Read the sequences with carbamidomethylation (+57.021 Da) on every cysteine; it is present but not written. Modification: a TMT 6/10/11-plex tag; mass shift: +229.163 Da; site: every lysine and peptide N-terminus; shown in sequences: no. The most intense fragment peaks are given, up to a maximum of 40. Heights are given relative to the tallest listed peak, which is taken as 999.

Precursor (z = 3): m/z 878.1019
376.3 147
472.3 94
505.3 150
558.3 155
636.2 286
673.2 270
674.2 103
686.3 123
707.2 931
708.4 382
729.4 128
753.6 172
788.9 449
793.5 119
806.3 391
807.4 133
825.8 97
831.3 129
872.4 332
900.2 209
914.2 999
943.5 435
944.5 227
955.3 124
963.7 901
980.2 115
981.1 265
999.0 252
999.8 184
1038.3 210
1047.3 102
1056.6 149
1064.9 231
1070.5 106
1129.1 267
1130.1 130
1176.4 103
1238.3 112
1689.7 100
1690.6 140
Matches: {"NVDDSASEESNQALHVAMEK": "99%"}
Chemical formula: C103[13C]8H180N28[15N]2O41S | Precursor error: -0.5 ppm | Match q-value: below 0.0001 | Species: Mus musculus | Observed mass: 2631.284 Da | Residues whose order the peaks leave open: N1-D3, S5-A6, S7-E8, S10-Q12
Fragment annotation: 914.2 b15++; 707.2 y4; 963.7 b16++; 788.9 b13++; 943.5 y6; 806.3 y5; 708.4 y4 isotope; 872.4 prec-H2O+++; 636.2 y3; 673.2 b4; 1129.1 b19++; 999.0 b17++; 1064.9 b18++; 944.5 y6 isotope; 1038.3 y17++; 753.6 b12++; 558.3 b3; 505.3 y2; 1056.6 y7; 376.3 y1; 807.4 y5 isotope; 831.3 b6; 729.4 y11++; 793.5 y12++; 980.2 y16++; 674.2 b4 isotope; 1176.4 b9; 1047.3 b8; 1689.7 b14; 472.3 y6++

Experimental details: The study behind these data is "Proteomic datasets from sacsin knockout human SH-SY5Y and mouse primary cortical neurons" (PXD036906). The biological material was derived from Mus musculus. Proteins were subjected to digestion with trypsin. Fragmentation used: CID. Low-resolution MS/MS; allow 0.5 m/z on fragment masses.